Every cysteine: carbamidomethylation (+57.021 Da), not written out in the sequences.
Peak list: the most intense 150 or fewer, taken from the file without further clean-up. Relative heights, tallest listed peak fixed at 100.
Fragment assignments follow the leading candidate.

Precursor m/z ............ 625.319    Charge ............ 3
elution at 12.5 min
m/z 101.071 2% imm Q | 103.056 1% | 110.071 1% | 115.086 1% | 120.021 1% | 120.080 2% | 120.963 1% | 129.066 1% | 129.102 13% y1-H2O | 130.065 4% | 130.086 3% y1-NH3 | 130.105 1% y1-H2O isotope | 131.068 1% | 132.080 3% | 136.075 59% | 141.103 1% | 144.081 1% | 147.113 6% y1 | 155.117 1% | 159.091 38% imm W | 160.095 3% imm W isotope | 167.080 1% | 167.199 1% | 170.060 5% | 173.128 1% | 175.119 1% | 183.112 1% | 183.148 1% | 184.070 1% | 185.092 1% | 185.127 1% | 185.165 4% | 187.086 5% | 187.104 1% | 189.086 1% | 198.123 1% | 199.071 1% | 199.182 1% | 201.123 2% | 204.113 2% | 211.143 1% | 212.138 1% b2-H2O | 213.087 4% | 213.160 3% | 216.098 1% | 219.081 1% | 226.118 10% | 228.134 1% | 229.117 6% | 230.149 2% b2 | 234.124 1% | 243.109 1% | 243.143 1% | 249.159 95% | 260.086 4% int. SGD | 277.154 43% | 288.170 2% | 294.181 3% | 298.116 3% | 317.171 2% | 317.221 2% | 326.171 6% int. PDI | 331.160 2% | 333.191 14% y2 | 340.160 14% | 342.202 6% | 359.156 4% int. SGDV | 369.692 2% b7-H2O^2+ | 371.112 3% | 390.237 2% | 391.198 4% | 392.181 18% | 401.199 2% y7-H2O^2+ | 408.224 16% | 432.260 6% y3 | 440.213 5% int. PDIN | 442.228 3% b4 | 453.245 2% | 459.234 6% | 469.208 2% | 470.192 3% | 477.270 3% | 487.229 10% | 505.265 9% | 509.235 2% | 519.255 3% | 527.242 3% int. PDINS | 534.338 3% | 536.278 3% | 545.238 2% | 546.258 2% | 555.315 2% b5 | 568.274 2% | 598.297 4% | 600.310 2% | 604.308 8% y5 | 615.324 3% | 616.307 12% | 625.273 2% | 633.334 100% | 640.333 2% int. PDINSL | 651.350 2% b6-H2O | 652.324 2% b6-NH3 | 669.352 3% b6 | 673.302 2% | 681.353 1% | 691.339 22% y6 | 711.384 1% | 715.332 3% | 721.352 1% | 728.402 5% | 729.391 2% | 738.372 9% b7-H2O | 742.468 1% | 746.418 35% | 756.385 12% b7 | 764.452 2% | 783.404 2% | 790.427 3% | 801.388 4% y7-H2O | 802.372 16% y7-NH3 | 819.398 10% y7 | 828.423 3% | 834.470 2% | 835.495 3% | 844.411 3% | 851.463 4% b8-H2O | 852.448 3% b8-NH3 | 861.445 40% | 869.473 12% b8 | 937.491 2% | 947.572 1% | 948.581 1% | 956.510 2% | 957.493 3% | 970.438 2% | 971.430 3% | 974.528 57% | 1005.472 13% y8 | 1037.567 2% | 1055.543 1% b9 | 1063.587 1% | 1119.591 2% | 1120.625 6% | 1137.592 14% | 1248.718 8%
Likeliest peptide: KTPDINSLWQSGDVWK [confident]
Formula: C85H128N22O26
Calculated monoisotopic mass: 1872.9370 Da
Explained intensity: 25%
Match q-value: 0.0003
Measured neutral mass: 1872.935 Da
Residues the ladder does not order: K1-T2, P3-D4, G12-D13

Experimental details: Cleaved with trypsin. Measurements were performed with Orbitrap Fusion Lumos as the instrument.